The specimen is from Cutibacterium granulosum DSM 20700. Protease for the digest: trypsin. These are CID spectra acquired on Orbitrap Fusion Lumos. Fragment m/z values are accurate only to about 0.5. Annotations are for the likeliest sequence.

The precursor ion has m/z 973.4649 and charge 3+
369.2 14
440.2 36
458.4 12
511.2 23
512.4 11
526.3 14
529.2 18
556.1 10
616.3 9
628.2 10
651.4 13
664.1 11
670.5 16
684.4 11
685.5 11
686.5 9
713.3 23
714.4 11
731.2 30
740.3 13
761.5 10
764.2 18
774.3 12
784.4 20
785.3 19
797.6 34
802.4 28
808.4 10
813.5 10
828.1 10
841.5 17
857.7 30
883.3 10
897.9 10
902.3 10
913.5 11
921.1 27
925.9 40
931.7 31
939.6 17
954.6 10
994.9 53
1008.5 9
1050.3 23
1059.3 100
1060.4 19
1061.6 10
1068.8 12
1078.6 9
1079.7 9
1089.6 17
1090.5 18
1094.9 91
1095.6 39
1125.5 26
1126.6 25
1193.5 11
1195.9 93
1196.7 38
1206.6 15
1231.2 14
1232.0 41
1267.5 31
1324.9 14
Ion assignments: y4 = 526.3 | y6 = 684.4 | y9 = 939.6 | y14++ = 664.1 | y16++ = 764.2 | y17++ = 813.5 | y19++ = 921.1 | y20++ = 994.9 | y21++ = 1059.3 | y22++ = 1094.9 | y23++ = 1195.9 | y24++ = 1231.2 | y26+++ = 883.3 | b5 = 458.4 | b6 = 529.2 | b7 = 731.2 | b8 = 802.4 | b9 = 931.7 | b10 = 1078.6 | b11 = 1206.6 | b14++ = 761.5 | b4-H2O = 369.2 | b5-H2O = 440.2 | b6-H2O = 511.2 | b7-H2O = 713.3 | b8-H2O = 784.4 | b9-H2O = 913.5 | y7 or y23+++ = 797.6 | b7-H2O 13C = 714.4
Best hit: SLADAAW(+15.99)AEFQSVEAAGGMAAALTGDHVR
How sure: confident, 99%
Formula: C125H192N36O43S; Error: +2.2 ppm; Matched intensity: 56%; Measured neutral mass: 2917.373 Da; Order taken from the database: S1-A3, D4-A5, A16-A20, A21-L23, T24-G25, D26-R29